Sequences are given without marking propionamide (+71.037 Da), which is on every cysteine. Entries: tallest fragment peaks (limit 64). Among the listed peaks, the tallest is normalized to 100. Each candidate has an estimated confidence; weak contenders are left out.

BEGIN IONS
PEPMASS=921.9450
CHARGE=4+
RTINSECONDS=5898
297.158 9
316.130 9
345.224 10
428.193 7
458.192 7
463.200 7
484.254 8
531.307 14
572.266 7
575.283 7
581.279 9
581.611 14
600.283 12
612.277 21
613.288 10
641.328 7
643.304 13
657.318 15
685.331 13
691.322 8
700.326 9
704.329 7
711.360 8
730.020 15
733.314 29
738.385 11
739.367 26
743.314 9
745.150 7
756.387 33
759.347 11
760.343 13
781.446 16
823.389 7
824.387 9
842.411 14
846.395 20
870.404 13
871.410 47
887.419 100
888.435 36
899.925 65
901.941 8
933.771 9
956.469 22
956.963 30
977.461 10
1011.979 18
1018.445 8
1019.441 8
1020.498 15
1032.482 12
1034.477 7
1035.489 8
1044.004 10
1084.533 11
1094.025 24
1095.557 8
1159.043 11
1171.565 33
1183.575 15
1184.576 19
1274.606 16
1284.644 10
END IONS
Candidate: IAGTNAEVMPAQWEFQIGPCEGISMGDHLWVAR (prob. 0.90)
Elemental formula: C163H246N44O48S3
Mass error: +5.0 ppm
Backbone bonds with an ion: 15 of 32
Protein's organism: Homo sapiens
Stretches of unproven order: I1-E7, P10-Q12, W13-E14, P19-G22, M25-D27, H28-L29, V31-R33
Assigned peaks:
887.419	b9
899.925	y16^2+
871.410	y15^2+
1171.565	y10
756.387	b8
956.963	y17^2+ M+1
739.367	b8-17
1094.025	y19^2+
956.469	y17^2+
612.277	internal-PAQWE
1184.576	b12 M+1
1011.979	y18-17^2+
781.446	y6
657.318	b7
1020.498	y18^2+
1183.575	b12
531.307	y4
581.611	y15^3+ M+1
870.404	b9-17
600.283	y16^3+
1084.533	y9
759.347	internal-PAQWEF
345.224	y3
1284.644	y11
581.279	y15^3+
316.130	internal-WE
297.158	internal-PAQ
428.193	internal-MPAQ
463.200	internal-WEF

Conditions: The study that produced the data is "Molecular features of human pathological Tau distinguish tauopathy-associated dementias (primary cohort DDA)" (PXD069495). organism=Homo sapiens. Experimental condition: material: cerebral cortex; clinical group: chronic traumatic encephalopathy; extract: sarkosyl-insoluble fraction. Peptides were produced with trypsin as the protease. For these measurements the instrument was timsTOF Pro.